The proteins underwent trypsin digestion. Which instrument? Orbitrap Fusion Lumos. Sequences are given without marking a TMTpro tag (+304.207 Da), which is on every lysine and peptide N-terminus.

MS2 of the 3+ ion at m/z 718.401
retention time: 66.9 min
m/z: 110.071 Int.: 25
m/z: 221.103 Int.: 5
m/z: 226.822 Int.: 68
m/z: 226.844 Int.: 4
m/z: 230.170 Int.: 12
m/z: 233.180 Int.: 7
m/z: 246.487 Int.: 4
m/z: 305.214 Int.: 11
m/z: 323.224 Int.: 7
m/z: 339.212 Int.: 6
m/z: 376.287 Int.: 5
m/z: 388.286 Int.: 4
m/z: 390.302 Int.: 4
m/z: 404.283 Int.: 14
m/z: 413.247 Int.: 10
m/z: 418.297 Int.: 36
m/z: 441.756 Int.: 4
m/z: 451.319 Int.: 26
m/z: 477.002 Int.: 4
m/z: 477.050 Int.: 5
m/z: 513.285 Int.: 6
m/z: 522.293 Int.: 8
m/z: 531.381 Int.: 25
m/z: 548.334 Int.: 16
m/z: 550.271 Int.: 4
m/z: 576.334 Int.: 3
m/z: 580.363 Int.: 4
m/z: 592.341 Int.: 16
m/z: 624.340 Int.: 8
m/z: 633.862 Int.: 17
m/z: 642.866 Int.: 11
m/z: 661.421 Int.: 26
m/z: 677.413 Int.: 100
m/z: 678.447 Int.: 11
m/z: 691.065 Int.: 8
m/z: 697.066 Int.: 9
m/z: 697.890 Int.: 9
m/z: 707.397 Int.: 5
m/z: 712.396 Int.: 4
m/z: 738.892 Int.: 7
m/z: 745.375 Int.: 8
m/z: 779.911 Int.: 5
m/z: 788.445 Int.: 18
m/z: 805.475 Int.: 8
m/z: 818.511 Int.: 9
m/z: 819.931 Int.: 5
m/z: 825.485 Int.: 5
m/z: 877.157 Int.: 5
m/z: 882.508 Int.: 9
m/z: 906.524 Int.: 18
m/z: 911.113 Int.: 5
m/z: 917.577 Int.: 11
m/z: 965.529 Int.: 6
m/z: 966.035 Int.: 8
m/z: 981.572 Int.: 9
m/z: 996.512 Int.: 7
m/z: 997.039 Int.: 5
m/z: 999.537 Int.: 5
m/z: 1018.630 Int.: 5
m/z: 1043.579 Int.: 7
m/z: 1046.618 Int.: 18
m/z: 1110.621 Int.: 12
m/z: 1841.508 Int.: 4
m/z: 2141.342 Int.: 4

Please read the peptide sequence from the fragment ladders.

In neutral form, the 3+ precursor at m/z 718.401 has a mass of 2152.181 Da.

y ions: C-terminus first, starting mass water plus a proton (19.018):
y1 451.319: +432.301 = K(+304.21)
y2 580.363: +129.044 = E
y3 677.413: +97.050 = P
y4 805.475: +128.062 = Q
y5 906.524: +101.049 = T
y6 1043.579: +137.055 = H
From the last y ion up to MH+: 1109.61 = an open gap

The b-ion series, read from the N-terminus, with a start of 1.007 (one proton):
b1 418.297: +417.290 = L/I with the terminal +304.21
b2 531.381: +113.084 = L/I
b3 678.447: +147.066 = F
b4 825.485: +147.038 = M(+15.99)
b5 882.508: +57.023 = G
b6 981.572: +99.064 = V
b7 1110.621: +129.049 = E

The peptide LIFM(ox)GVEHTQPEK is the match, with a theoretical mass of 2152.185 Da. The mass differences alone cannot distinguish L from I.

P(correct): 0.99
Peak assignments: y3 677.413; b1 418.297; y1 451.319; immonium H 110.071; b2 531.381; b7-CH4SO 1046.618; y4-NH3 788.445; y5 906.524; b7 1110.621; b6-CH4SO 917.577; cleaved tag 305.214; b3 678.447; p-CH4SO^3 697.066; b6 981.572; b5 882.508; b5-CH4SO 818.511; b8^2 624.340; y6^2 522.293; y4 805.475; b10^2 738.892; y6 1043.579; y6-H2O^2 513.285; y3^2 339.212; b4 825.485; y2 580.363; p-H2O^3 712.396; a1 390.302